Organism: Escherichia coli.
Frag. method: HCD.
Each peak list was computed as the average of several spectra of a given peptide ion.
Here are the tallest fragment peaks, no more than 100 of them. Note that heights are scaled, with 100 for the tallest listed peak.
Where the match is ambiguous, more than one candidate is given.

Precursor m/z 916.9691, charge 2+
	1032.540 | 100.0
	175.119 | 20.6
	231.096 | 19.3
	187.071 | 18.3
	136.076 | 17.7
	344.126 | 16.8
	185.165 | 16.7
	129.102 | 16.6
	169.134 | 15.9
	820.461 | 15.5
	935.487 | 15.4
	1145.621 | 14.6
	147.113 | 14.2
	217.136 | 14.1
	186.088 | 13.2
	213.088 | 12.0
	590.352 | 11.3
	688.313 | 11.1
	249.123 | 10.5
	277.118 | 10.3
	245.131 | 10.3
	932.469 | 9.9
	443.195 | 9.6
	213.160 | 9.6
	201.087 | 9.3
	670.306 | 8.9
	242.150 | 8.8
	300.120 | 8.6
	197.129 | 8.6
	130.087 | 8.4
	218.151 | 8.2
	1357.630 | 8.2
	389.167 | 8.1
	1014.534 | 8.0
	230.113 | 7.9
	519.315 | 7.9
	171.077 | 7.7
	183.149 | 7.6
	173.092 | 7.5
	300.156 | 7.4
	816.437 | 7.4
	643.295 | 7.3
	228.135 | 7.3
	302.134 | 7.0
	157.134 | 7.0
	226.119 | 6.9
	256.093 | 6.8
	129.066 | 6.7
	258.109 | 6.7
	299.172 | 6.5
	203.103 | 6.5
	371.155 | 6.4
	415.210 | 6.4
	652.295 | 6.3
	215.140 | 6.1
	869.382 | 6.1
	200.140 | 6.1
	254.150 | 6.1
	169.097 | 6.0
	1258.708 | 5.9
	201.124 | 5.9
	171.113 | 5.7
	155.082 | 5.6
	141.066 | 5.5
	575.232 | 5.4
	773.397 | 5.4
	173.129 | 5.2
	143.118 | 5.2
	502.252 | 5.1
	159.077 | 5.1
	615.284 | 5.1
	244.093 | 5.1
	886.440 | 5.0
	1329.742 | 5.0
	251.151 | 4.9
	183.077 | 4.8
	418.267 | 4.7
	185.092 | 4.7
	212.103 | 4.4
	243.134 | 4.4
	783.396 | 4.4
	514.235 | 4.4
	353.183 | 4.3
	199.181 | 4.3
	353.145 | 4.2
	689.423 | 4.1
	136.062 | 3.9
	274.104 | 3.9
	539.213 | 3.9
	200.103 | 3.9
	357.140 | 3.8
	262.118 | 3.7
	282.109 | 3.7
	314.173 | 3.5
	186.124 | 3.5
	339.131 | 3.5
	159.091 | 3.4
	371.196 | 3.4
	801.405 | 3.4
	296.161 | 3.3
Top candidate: GESTEALLPN[+0.9840]MVATSLAK [0.99]
Molecular formula: C78H133N19O29S
Share of listed intensity explained: 45%
Backbone bonds with an ion: 14 of 17
Species: Escherichia coli
Residues whose order the peaks leave open: G1-E2, T4-E5, S15-L16
Peak labels:
129.102,y1-H2O
130.087,y1-NH3
147.113,y1
159.077,a2
187.071,b2
200.140,y2-H2O
201.124,y2-NH3
218.151,y2
256.093,b3-H2O
274.104,b3
296.161,int EAL-H2O
302.134,int TEA
314.173,int EAL
344.126,int PN[+0.9840]M
357.140,b4-H2O
389.167,int STEA
418.267,y4
443.195,int PN[+0.9840]MV
514.235,int PN[+0.9840]MVA
519.315,y5
575.232,b6
590.352,y6
615.284,int PN[+0.9840]MVAT
670.306,b7-H2O
688.313,b7
689.423,y7
773.397,a8
783.396,b8-H2O
801.405,b8
820.461,y8
935.487,y9
1014.534,y10-H2O
1032.540,y10
1145.621,y11
1258.708,y12
1329.742,y13